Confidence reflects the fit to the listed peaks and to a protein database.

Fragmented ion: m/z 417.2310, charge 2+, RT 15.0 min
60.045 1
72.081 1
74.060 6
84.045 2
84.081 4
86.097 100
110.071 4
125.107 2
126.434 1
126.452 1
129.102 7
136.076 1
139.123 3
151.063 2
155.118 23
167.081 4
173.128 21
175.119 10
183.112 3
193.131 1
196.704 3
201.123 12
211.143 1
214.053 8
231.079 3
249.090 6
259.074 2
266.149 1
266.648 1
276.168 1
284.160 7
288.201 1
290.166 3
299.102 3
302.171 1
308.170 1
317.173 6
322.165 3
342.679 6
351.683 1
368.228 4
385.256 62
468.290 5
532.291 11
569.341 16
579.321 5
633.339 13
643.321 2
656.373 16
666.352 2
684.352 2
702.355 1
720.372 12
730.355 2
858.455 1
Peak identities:
* 175.119 = y1 +R
* 288.201 = y2 +L
* 385.256 = y3 +P
* 532.291 = y4 +M(ox)
* 266.648 = y4++
* 633.339 = y5 +T
* 317.173 = y5++
* 720.372 = y6 +S
* 201.123 = b2 +LS
* 302.171 = b3 +T
* 368.228 = y3-NH3
* 468.290 = y4-CH4SO
* 569.341 = y5-CH4SO
* 308.170 = y5-H2O++
* 656.373 = y6-CH4SO
* 702.355 = y6-H2O
* 351.683 = y6-H2O++
* 183.112 = b2-H2O
* 284.160 = b3-H2O
* 173.128 = a2
* 211.143 = int PL
* 231.079 = int TM(ox)-H2O
* 249.090 = int TM(ox)
* 60.045 = S immonium
* 74.060 = T immonium
* 86.097 = L/I immonium
Sequences that fit:
1) LSTM(ox)PLR: 99%
Mods: oxidation on M4
Chemical formula: C35H64N10O11S
Theoretical neutral mass: 832.4477 Da
Explained intensity: 76%
Protein's organism: Sordaria macrospora

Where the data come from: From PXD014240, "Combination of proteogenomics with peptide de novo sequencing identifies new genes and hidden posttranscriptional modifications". The sample derives from Sordaria macrospora. Sample conditions: strain: R19027 (wild type); genotype: wild type; genome: PRJNA391581; material: mycelium; time: 7 days; medium: BMM liquid medium; method: trypsin digestion, pH 8. Peptides were produced with trypsin as the protease.